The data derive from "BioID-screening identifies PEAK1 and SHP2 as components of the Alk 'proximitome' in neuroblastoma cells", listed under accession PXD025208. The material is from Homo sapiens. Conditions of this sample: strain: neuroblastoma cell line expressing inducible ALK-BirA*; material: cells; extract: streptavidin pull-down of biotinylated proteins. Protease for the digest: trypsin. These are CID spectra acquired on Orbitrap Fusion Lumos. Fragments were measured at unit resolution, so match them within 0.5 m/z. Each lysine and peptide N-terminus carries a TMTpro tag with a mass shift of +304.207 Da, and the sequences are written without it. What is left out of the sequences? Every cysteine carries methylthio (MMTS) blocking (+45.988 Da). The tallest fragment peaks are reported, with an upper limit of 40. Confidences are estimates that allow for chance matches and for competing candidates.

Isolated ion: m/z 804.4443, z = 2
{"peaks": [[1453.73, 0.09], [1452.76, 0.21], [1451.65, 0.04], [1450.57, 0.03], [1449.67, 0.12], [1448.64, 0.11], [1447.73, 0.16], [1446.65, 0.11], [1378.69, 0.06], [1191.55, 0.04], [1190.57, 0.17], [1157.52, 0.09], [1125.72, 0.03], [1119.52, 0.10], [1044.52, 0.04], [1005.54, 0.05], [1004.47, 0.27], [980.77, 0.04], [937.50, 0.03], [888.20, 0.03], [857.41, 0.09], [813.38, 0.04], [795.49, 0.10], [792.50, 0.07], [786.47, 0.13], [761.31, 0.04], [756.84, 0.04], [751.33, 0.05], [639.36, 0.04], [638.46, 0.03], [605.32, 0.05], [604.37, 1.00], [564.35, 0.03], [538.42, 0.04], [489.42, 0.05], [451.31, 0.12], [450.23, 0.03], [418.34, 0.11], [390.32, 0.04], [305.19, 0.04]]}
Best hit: LADFGSCLK
Confidence in the match: firm
Calculated mass: 1606.8708 Da | Intensity explained: 61% | Bonds covered: 6 of 8 | Order not shown by the fragments: G5-C7
Identified fragments:
390.32: a1
418.34: b1
451.31: y1
489.42: b2
564.35: y2
604.37: b3
605.32: b3 isotope
751.33: b4
795.49: parent-18(2+)
857.41: y5
1004.47: y6
1005.54: y6 isotope
1044.52: b7
1119.52: y7
1157.52: b8
1190.57: y8
1191.55: y8 isotope